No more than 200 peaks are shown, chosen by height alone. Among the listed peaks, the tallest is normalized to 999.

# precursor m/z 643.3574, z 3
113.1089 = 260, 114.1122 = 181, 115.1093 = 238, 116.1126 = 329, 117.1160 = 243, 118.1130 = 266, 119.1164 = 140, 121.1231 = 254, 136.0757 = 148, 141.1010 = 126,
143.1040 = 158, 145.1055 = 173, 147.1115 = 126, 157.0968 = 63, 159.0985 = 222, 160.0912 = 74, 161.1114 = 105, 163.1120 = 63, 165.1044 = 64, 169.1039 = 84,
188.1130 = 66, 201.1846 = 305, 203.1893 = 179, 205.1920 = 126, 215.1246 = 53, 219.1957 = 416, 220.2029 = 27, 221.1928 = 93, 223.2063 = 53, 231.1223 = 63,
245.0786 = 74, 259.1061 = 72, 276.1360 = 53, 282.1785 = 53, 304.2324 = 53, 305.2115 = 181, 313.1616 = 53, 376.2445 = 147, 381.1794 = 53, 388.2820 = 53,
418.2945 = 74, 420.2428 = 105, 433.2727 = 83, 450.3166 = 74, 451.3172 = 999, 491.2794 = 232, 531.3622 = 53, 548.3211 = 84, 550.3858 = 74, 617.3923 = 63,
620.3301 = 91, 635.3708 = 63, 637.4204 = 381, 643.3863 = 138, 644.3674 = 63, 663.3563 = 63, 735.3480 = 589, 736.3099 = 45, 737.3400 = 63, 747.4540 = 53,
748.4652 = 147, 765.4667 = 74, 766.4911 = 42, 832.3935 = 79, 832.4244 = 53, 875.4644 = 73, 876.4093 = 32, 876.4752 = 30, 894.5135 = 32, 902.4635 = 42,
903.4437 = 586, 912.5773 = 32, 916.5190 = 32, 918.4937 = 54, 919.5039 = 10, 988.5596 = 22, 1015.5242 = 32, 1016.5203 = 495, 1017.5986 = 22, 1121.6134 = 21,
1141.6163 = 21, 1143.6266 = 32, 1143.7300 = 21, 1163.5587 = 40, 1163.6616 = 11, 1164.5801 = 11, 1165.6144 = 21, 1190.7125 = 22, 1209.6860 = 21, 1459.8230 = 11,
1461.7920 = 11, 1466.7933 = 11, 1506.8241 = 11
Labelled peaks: 451.3172 = y1 | 735.3480 = b4 | 903.4437 = b6 | 1016.5203 = b7 | 637.4204 = y3 | 116.1126 = reporter | 118.1130 = reporter | 113.1089 = reporter | 117.1160 = reporter | 115.1093 = reporter | 491.2794 = b2 | 305.2115 = cleaved tag | 114.1122 = reporter | 376.2445 = b1 | 748.4652 = y4-NH3 | 119.1164 = reporter | 620.3301 = b3 | 832.3935 = b5 | 765.4667 = y4 | 550.3858 = y2 | 245.0786 = internal DE | 747.4540 = y4-H2O | 276.1360 = internal FQ
Peptide candidates:
* (itraq8)-ADEDPALFQSVK(itraq8), 99%
Chemical formula: C72[13C]14H138N20[15N]2O27; Matched intensity: 54%; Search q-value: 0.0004; From protein: Phosphatidylinositol transfer protein beta isoform (PITPNB, P48739); Precursor neutral mass: 1927.050 Da; Residues the ladder does not order: none

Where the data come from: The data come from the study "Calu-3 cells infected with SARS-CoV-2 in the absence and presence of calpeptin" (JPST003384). Origin (species): Homo sapiens. Digestion enzyme: trypsin. Data acquired on TripleTOF 5600.